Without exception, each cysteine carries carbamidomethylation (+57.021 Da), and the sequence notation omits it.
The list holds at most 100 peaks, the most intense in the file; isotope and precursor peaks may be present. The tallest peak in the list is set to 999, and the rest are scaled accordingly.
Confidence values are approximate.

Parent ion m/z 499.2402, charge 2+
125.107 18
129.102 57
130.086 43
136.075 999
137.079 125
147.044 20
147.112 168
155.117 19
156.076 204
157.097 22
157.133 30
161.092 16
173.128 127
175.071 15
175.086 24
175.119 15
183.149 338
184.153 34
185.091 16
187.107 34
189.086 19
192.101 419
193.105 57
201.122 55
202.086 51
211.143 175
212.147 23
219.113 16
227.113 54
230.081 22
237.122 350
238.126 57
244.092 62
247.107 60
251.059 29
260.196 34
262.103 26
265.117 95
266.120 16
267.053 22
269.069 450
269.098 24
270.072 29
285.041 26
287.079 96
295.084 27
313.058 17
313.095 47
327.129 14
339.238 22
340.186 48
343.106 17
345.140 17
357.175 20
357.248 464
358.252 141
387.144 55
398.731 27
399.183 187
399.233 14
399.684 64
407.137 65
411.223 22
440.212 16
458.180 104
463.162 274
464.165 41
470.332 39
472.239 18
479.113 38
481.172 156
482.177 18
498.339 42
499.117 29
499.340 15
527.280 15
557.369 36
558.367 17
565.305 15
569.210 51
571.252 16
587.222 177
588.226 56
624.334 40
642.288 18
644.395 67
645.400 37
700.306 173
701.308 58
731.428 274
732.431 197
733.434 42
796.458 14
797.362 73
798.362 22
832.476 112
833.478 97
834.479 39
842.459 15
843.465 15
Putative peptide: LSPLEACAH
Match confidence: 99%
Modified residues: only the fixed ones
Monoisotopic mass: 996.4699 Da
Mass error: -4.0 ppm
Intensity explained: 18%
Bond coverage: 7 of 8
Protein's organism: Homo sapiens
Observed mass: 996.466 Da
Cleavage: one end was not made by the enzyme
Peak labels: 156.076: y1; 173.128: a2; 201.122: b2; 227.113: y2; 387.144: y3; 399.183: y7++; 399.684: y7++ isotope; 458.180: y4; 569.210: y5-H2O; 587.222: y5; 588.226: y5 isotope; 700.306: y6; 701.308: y6 isotope; 797.362: y7; 798.362: y7 isotope

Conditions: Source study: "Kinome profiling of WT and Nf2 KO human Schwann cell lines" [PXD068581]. The biological source of the sample is Homo sapiens. Digest: trypsin. Spectra were recorded on Q Exactive HF using HCD fragmentation.